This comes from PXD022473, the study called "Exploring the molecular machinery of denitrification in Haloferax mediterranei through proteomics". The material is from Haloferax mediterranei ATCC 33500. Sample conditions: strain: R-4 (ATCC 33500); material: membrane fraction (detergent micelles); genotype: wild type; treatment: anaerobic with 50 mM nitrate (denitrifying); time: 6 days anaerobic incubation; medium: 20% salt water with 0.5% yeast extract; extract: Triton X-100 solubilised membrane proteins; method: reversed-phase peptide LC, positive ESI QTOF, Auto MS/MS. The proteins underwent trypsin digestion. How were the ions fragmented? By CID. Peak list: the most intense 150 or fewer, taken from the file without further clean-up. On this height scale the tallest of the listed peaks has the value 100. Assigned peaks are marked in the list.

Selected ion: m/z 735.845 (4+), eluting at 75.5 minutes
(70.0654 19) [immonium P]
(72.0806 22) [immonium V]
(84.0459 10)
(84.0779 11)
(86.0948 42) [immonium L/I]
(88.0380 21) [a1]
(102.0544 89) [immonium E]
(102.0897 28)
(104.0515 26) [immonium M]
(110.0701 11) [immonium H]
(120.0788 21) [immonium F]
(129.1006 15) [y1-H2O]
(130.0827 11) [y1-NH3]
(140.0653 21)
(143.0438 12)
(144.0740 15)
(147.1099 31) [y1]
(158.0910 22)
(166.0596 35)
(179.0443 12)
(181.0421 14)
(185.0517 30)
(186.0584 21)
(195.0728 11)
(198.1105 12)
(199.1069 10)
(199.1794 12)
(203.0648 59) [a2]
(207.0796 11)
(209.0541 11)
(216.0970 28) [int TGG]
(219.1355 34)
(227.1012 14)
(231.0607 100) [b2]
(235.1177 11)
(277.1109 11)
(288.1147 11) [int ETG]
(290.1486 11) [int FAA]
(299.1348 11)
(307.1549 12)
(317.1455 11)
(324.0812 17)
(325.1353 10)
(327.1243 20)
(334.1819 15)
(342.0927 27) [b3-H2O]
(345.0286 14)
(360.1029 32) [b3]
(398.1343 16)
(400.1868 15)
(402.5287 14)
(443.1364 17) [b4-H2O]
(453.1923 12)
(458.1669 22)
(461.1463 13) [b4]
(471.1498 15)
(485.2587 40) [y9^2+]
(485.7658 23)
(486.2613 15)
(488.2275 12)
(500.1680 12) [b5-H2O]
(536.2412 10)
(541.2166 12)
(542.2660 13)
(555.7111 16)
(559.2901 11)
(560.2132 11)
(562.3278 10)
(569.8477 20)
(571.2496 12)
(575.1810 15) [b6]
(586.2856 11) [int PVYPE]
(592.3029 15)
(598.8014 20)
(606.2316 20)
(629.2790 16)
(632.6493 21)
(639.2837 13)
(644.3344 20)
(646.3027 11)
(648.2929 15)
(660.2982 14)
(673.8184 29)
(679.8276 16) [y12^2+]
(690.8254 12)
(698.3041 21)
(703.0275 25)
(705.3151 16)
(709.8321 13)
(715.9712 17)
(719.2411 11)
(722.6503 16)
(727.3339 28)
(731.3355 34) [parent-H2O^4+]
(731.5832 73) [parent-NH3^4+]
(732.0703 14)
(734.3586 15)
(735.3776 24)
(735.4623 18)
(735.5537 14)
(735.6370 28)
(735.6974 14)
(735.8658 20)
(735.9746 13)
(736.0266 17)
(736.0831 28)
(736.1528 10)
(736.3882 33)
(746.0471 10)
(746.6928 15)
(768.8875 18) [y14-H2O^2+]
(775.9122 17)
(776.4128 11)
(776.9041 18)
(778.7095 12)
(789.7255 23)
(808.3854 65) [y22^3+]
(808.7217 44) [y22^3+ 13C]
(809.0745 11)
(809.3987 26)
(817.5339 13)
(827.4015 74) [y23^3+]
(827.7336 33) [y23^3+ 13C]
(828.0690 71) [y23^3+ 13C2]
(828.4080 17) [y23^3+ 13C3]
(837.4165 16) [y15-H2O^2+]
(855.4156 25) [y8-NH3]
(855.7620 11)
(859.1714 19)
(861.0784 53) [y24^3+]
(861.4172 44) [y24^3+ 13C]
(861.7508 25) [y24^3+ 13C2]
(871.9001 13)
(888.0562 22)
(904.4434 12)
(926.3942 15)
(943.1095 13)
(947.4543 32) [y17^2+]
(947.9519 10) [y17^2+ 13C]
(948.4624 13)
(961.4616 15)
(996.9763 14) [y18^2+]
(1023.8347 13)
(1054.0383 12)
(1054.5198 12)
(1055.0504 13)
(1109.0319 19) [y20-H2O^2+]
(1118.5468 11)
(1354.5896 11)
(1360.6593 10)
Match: DDETGGMELVSDHPVYPEPHDAIFAAK
Assignment confidence: strong
Chemical formula: C129H190N32O45S
Calculated monoisotopic mass: 2939.3284 Da
Protein's organism: Haloferax mediterranei
Order not shown by the fragments: M7-L9, S11-V15, Y16-E18, P19-A26